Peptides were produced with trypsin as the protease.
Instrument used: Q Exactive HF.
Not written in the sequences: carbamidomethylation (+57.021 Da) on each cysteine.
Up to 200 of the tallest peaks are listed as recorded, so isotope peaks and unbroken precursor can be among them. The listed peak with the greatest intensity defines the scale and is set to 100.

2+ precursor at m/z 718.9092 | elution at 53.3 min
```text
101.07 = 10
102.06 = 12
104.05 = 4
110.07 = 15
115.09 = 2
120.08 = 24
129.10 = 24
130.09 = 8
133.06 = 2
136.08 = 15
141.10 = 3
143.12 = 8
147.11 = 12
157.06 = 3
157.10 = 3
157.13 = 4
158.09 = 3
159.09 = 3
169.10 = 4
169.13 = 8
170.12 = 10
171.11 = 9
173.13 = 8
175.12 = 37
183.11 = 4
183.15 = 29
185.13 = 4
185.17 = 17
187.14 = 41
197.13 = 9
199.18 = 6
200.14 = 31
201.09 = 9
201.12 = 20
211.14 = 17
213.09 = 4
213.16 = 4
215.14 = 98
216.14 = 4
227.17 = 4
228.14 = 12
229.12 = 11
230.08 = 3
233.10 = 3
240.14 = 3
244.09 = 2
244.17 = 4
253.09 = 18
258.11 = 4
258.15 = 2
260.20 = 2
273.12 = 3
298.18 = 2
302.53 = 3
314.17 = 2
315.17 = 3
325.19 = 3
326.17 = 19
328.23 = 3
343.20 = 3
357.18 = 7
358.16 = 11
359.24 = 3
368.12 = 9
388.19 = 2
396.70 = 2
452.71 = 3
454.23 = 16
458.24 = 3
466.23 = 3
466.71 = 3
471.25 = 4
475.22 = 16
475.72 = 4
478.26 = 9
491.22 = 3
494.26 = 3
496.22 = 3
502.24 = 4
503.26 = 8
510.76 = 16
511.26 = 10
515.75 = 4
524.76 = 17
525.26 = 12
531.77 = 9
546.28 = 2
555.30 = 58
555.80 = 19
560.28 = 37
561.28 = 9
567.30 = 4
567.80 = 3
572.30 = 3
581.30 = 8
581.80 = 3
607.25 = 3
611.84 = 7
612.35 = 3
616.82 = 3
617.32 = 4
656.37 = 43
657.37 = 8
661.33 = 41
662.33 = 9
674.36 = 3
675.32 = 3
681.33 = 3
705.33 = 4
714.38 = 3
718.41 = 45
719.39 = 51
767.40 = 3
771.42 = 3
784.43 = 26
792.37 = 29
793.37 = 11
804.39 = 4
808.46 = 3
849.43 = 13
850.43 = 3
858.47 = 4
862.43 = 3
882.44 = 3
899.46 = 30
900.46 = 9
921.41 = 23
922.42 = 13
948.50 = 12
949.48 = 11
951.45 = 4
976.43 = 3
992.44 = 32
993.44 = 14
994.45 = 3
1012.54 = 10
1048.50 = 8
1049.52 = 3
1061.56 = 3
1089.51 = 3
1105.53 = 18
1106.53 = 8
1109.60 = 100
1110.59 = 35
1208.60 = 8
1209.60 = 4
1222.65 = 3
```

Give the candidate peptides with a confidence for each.
- TLIPLDQPAELAR | secure

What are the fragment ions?
101.07 = Q immonium, 102.06 = E immonium, 158.09 = y1-17, 175.12 = y1, 187.14 = a2, 197.13 = b2-18, 215.14 = b2, 216.14 = b2 M+1, 314.17 = internal-AEL, 326.17 = internal-PLD, 328.23 = b3, 357.18 = internal-LDQ, 359.24 = y3, 454.23 = internal-PLDQ, 555.30 = y10^2+, 555.80 = y10^2+ M+1, 611.84 = y11^2+, 612.35 = y11^2+ M+1, 656.37 = y6, 657.37 = y6 M+1, 767.40 = y7-17, 784.43 = y7, 882.44 = y8-17, 899.46 = y8, 900.46 = y8 M+1, 1012.54 = y9, 1061.56 = b10-17, 1109.60 = y10, 1110.59 = y10 M+1

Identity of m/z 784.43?
Identity of m/z 784.43: y7 - the last 7 residues (QPAELAR), charge 1+.

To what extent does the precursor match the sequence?
A theoretical m/z of 718.9090 puts the error at +0.3 ppm.

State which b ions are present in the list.
b2 and b3.

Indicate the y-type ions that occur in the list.
y1, y3, y6, y7, y8, y9, y10 and y11.